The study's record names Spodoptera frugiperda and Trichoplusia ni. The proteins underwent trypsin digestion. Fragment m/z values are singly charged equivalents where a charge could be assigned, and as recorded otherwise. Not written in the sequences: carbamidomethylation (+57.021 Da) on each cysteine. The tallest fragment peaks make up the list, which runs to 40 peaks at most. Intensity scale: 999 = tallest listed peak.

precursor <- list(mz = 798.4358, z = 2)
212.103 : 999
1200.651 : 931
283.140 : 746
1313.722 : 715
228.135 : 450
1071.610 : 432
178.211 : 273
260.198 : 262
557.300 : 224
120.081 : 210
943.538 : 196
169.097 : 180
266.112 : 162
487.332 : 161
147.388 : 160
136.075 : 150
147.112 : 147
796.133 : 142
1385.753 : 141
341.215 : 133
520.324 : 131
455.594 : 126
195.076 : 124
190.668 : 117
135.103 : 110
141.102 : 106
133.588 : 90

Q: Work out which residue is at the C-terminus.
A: Lysine [K].

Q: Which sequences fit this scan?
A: NPALEQDDIINILK [99%]

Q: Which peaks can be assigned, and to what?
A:
212.103,b2+
1200.651,y10+
283.140,b3+
1313.722,y11+
228.135,internal-IN
1071.610,y9+
260.198,y2+
943.538,y8+
169.097,internal-PA
266.112,b3-NH3+
487.332,y4+
147.112,y1+
195.076,b2-NH3+
141.102,internal-PA-CO

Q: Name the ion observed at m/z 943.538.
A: Peak at m/z 943.538, assigned y8+: the last 8 residues (DDIINILK), charge 1+.

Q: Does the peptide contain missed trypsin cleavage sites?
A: Zero missed sites.